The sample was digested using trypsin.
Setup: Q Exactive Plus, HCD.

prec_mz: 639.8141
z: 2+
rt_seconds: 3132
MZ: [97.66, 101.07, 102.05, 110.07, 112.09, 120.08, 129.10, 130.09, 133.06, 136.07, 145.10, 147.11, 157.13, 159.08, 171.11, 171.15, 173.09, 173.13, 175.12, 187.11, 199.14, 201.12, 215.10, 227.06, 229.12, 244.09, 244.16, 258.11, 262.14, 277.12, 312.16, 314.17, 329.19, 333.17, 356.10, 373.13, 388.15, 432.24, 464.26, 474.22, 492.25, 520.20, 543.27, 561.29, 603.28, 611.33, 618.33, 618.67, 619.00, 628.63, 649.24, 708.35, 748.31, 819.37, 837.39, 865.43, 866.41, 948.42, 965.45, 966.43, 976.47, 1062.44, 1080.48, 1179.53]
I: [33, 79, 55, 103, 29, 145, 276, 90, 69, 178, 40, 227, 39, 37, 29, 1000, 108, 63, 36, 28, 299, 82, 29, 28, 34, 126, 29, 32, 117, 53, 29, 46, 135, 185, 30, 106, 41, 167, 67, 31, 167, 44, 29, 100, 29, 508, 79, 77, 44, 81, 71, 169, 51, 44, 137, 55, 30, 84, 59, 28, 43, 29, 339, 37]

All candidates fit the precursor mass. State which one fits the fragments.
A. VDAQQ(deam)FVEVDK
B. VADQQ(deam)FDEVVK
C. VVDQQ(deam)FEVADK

C. Compare the matched b and y ions: 5 for A, 4 for B and 11 for C.

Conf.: 0.99
Peak identities: imm(Q) at 101.07 | imm(E) at 102.05 | imm(F) at 120.08 | y1-H2O at 129.10 | y1-NH3 at 130.09 | y1 at 147.11 | VA internal at 171.11 | a2 at 171.15 | VD-CO internal at 187.11 | b2 at 199.14 | EV-CO internal at 201.12 | VD internal at 215.10 | EV internal at 229.12 | DQ internal at 244.09 | QQ(deam) internal at 258.11 | y2 at 262.14 | Q(deam)F internal at 277.12 | b3 at 314.17 | y3 at 333.17 | DQQ(deam) internal at 373.13 | y4 at 432.24 | y8-H2O^2 at 474.22 | DQQ(deam)F internal at 520.20 | y5 at 561.29 | y6 at 708.35 | y7 at 837.39 | y8-NH3 at 948.42 | y8 at 965.45 | y9 at 1080.48